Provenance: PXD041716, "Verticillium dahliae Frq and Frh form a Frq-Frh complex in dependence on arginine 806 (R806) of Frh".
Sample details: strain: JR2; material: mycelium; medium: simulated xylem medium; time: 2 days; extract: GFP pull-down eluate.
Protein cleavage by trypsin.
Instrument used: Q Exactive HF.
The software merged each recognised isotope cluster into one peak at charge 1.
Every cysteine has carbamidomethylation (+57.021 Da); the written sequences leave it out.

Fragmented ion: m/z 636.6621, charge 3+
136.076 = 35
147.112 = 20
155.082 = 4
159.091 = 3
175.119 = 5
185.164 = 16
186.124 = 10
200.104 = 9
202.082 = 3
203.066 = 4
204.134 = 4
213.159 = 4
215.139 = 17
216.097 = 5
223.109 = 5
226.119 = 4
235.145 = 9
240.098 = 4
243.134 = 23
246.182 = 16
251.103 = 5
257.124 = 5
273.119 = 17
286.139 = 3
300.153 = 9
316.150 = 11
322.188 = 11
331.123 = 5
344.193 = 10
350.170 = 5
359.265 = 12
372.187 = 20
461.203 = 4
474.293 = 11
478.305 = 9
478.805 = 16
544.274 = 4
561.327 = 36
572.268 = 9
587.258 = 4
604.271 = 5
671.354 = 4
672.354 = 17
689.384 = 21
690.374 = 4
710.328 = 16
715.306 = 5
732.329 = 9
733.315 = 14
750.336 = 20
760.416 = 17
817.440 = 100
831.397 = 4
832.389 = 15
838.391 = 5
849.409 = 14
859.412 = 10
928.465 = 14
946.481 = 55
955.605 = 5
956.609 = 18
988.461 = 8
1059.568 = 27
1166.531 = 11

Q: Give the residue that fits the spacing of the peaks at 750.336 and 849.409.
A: The step is 99.073; valine (V) has residue mass 99.068 and matches it.

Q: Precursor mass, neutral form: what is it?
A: It comes to 1906.964 Da, via (m/z − 1.00728) × 3.

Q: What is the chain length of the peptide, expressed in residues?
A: The peptide is 18 residues long.

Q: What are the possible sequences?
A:
1. ASNVQSYVLEGAQSDLVK | 99%

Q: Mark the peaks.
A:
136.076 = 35 [imm(Y)]
147.112 = 20 [y(1)]
155.082 = 4 [unassigned]
159.091 = 3 [unassigned]
175.119 = 5 [unassigned]
185.164 = 16 [internal VL-28]
186.124 = 10 [unassigned]
200.104 = 9 [internal AQ]
202.082 = 3 [internal SN]
203.066 = 4 [internal SD]
204.134 = 4 [unassigned]
213.159 = 4 [internal VL]
215.139 = 17 [internal LE-28]
216.097 = 5 [internal QS]
223.109 = 5 [internal SY-28]
226.119 = 4 [unassigned]
235.145 = 9 [unassigned]
240.098 = 4 [unassigned]
243.134 = 23 [internal LE]
246.182 = 16 [y(2)]
251.103 = 5 [internal SY]
257.124 = 5 [internal GAQ]
273.119 = 17 [b(3)]
286.139 = 3 [unassigned]
300.153 = 9 [internal LEG]
316.150 = 11 [internal SDL]
322.188 = 11 [unassigned]
331.123 = 5 [internal QSD]
344.193 = 10 [a(4)]
350.170 = 5 [internal SYV]
359.265 = 12 [y(3)]
372.187 = 20 [b(4)]
461.203 = 4 [unassigned]
474.293 = 11 [y(4)]
478.305 = 9 [unassigned]
478.805 = 16 [unassigned]
544.274 = 4 [unassigned]
561.327 = 36 [y(5)]
572.268 = 9 [unassigned]
587.258 = 4 [unassigned]
604.271 = 5 [unassigned]
671.354 = 4 [unassigned]
672.354 = 17 [y(6)-17]
689.384 = 21 [y(6)]
690.374 = 4 [unassigned]
710.328 = 16 [unassigned]
715.306 = 5 [unassigned]
732.329 = 9 [b(7)-18]
733.315 = 14 [b(7)-17]
750.336 = 20 [b(7)]
760.416 = 17 [y(7)]
817.440 = 100 [y(8)]
831.397 = 4 [b(8)-18]
832.389 = 15 [b(8)-17]
838.391 = 5 [unassigned]
849.409 = 14 [b(8)]
859.412 = 10 [unassigned]
928.465 = 14 [y(9)-18]
946.481 = 55 [y(9)]
955.605 = 5 [unassigned]
956.609 = 18 [unassigned]
988.461 = 8 [unassigned]
1059.568 = 27 [y(10)]
1166.531 = 11 [unassigned]

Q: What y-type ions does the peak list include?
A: y1, y2, y3, y4, y5, y6, y7, y8, y9 and y10.

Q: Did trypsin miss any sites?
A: No site was missed.

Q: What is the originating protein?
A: F-actin-capping protein subunit alpha (BJF96_g2894, A0AA45ANG6), residues 96 to 113.

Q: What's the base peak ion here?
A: What appears at m/z 817.440 is y(8), namely the last 8 residues (GAQSDLVK), charge 1+.